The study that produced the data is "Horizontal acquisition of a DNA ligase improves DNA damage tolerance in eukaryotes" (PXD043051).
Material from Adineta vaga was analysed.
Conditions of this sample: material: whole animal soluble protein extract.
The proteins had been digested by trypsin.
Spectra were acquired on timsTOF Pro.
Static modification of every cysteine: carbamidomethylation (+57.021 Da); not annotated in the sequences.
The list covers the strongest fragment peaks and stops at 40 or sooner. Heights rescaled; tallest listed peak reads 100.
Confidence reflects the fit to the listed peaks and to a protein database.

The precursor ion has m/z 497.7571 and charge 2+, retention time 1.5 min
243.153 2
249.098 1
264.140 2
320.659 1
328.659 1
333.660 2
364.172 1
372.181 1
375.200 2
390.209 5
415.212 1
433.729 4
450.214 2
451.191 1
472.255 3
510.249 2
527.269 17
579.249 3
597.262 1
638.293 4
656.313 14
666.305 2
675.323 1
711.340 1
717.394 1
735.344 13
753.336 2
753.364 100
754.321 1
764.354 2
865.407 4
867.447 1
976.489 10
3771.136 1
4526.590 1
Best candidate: QLPEHSQR - confident
Mods: none
Precursor mass error: +0.5 ppm
Explained intensity: 79%
Bonds covered: 5 of 7
Labelled peaks:
ion	m/z
y6+	753.364
y4+	527.269
y5+	656.313
y6-H2O+	735.344
y3+	390.209
y7++	433.729
y5-H2O+	638.293
int. PEHSQ	579.249
y4-NH3+	510.249
y4++	264.140
y5++	328.659
int. PEHS	451.191